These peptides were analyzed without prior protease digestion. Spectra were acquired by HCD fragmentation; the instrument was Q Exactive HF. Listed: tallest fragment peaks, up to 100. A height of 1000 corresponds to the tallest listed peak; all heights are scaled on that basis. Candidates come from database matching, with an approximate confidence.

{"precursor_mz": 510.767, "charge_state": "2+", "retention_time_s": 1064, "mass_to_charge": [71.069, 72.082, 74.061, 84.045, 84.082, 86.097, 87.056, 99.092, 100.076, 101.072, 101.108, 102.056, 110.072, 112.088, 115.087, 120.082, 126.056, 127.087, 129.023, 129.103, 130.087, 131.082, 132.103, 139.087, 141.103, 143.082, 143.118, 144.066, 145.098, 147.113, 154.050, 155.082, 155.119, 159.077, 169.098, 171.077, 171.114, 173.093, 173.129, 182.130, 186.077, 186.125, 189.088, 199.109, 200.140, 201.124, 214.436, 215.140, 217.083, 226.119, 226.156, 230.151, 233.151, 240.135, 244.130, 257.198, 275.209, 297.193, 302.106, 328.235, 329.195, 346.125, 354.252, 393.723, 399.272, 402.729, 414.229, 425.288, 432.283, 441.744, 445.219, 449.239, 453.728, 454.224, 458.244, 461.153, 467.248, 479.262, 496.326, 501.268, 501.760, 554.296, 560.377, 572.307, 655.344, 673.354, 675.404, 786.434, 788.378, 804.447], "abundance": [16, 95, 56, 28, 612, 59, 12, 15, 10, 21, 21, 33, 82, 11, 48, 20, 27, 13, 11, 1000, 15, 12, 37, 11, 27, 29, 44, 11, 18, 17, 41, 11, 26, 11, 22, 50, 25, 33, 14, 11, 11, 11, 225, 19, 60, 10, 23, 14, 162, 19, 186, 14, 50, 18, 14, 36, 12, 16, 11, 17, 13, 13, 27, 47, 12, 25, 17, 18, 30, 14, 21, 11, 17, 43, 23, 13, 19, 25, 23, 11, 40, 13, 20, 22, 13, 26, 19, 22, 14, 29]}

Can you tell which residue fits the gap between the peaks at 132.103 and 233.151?
The spacing of 101.048 matches threonine (T), whose residue mass is 101.048.

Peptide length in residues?
It has 9 residues.

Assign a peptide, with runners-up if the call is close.
SEEDKKATL
Confidence: high, 99%
Other contenders: none in contention

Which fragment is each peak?
132.103 = y1 +L, 233.151 = y2 +T, 432.283 = y4 +KA, 560.377 = y5 +K, 675.404 = y6 +D, 804.447 = y7 +E, 402.729 = y7^2, 467.248 = y8^2 +E, 217.083 = b2 +SE, 346.125 = b3 +E, 461.153 = b4 +D, 788.378 = b7 +KKA, 445.219 = b8^2 +T, 215.140 = y2-18, 786.434 = y7-18, 393.723 = y7-18^2, 458.244 = y8-18^2, 189.088 = a2, 501.760 = parent-18^2, 328.235 = internal KKA, 501.268 = internal EDKK, 74.061 = Imm-T, 84.045 = Imm-E-18, 84.082 = Imm-K-17, 86.097 = Imm-L/I, 101.108 = Imm-K, 102.056 = Imm-E